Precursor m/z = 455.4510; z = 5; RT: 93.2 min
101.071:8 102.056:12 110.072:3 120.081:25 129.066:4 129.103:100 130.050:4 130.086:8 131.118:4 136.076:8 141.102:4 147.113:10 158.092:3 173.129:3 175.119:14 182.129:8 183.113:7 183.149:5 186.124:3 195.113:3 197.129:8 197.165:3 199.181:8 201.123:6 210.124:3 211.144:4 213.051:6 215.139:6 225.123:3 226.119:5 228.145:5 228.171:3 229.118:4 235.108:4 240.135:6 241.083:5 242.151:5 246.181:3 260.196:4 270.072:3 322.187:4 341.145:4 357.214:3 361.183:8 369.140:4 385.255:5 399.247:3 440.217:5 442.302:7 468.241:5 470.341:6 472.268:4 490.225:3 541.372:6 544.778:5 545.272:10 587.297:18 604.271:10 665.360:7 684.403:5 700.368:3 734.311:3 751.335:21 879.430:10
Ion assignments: y1 +R = 175.12 | y3 +GE = 361.18 | y4 +E = 490.23 | y5 +N = 604.27 | y6 +F = 751.34 | y7 +K = 879.43 | y7(2+) = 440.22 | b2(2+) +KK = 129.10 | b6 = 684.40 | b7(2+) +L = 399.25 | b18(3+) = 700.37 | y1-NH3 = 158.09 | y6-NH3 = 734.31 | y9-H2O(2+) = 544.78 | y9-NH3(2+) = 545.27 | int. VE-CO = 201.12 | int. KV = 228.17 | int. VE = 229.12 | int. QL = 242.15 | int. KVE = 357.21 | immonium Q = 101.07 | immonium E = 102.06 | immonium F = 120.08
Hits:
- KKVEAQLQELQVKFNEGER: confident
Modified residues: none; Formula: C99H165N29O32; Calculated monoisotopic mass: 2272.2175 Da; Precursor error: +0.5 ppm; Protein match: Myosin-9 (MYH9, P35579); Residues: 1248-1266; Measured neutral mass: 2272.219 Da; Order taken from the database: V3-Q6, Q8-V12, G17-E18

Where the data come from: In terms of species, the sample is from Homo sapiens. Sample details: material: peripheral blood mononuclear cells; treatment: inflammatory stimulation; extract: cytoplasmic protein fraction; method: Q Exactive, shotgun LC-MS/MS. Proteins were digested with trypsin. The experiment used HCD for fragmentation.